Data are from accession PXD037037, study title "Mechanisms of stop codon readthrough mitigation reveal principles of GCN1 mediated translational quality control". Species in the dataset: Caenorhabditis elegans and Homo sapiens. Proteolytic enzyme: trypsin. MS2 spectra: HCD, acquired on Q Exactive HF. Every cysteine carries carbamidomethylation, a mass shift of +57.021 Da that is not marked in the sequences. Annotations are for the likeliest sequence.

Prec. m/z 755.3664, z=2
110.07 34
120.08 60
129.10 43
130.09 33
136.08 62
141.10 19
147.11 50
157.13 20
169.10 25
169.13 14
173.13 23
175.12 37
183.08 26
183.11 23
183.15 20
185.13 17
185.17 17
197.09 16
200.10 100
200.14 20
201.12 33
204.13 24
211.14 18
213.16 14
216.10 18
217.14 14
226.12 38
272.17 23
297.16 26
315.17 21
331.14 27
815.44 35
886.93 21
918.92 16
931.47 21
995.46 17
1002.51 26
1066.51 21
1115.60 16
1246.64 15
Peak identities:
y(1) +R 175.12
y(9) 995.46
y(10) +A 1066.51
b(2) +AQ 200.10
b(3) +M 331.14
y(9)-CH4SO 931.47
y(10)-CH4SO 1002.51
y(12)-CH4SO 1246.64
b(2)-NH3 183.08
Hits:
  AQMLATLDVM[Oxidation]MGGR - low
  AQMLATLDVMM[Oxidation]GGR - very low
Too few site-determining ions to place the modification firmly.
Neutral mass: 1508.718 Da